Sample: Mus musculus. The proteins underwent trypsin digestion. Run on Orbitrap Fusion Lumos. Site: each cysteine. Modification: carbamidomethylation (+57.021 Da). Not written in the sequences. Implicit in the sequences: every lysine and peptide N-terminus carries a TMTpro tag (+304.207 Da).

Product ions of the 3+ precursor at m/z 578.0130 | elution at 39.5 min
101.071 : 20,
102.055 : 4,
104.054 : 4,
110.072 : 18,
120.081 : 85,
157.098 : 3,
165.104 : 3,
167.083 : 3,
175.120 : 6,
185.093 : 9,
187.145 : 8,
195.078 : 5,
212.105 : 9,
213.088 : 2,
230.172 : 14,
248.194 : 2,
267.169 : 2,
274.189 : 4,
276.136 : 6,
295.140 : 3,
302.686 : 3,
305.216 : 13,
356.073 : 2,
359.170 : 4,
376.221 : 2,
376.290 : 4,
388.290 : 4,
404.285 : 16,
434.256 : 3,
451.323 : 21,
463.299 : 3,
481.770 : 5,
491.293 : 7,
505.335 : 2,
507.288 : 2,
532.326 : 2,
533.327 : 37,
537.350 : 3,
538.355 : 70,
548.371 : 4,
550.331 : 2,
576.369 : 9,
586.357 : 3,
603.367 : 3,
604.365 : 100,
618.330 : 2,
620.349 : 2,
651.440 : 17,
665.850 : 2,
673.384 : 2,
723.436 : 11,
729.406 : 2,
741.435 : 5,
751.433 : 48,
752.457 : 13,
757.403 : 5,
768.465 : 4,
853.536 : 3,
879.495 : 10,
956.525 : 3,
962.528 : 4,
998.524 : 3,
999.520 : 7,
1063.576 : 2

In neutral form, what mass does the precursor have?
1731.017 Da, the result of (m/z minus 1.00728) times 3.

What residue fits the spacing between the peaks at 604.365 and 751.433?
The peaks are 147.068 apart, matching phenylalanine (F) with residue mass 147.068.

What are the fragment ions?
101.071 [immonium Q]; 102.055 [immonium E]; 120.081 [immonium F]; 276.136 [FQ internal]; 305.216 [whole tag]; 376.290 [a_1+]; 404.285 [b_1+]; 451.323 [y_1+]; 505.335 [a_2+]; 533.327 [b_2+]; 538.355 [y_2+]; 576.369 [a_3+]; 586.357 [b_3-H2O+]; 604.365 [b_3+]; 651.440 [y_3+]; 723.436 [a_4+]; 751.433 [b_4+]; 853.536 [y_5+]; 879.495 [b_5+]; 962.528 [b_6-H2O+]; 1063.576 [b_7-H2O+]

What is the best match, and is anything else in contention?
VEAFQTTISK, 99%

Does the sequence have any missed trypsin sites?
Zero missed sites.